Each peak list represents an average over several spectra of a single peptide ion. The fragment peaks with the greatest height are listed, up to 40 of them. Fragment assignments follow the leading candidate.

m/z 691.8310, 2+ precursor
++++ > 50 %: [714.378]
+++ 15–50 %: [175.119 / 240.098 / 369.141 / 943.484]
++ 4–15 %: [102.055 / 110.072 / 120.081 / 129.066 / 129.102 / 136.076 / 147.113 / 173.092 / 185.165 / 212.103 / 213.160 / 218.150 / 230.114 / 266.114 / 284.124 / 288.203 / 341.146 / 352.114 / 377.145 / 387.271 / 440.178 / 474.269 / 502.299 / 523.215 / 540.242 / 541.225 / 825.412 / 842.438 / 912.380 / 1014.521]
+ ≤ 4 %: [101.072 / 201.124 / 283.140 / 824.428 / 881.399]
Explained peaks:
- y1 +R, 175.119
- y2 +I, 288.203
- y3 +V, 387.271
- y4 +D, 502.299
- y6 +PD, 714.378
- y7 +Q, 842.438
- y8 +T, 943.484
- y9 +A, 1014.521
- b2 +Q[-17.0265]Q, 240.098
- b3 +E, 369.141
- b4 +A, 440.178
- b5 +T, 541.225
- y7-H2O, 824.428
- y7-NH3, 825.412
- b3-NH3, 352.114
- b5-H2O, 523.215
- a2, 212.103
- a3, 341.146
- internal AT, 173.092
- internal VI-CO, 185.165
- internal VI, 213.160
- internal TQ, 230.114
- imm. Q, 101.072
- imm. E, 102.055
Assignment: Q[-17.0265]QEATQPDDVIR
Confidence in the match: 0.99
Modifications: cyclisation to pyroglutamate on Q1; Share of listed intensity explained: 80%; Cleavages seen: 9 of 11; Source protein: Uncharacterized protein YncE (yncE, P76116); Position in protein: 339-350; Order taken from the database: Q1-Q2, P7-D8

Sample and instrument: Organism of origin: Escherichia coli. Which fragmentation method? HCD.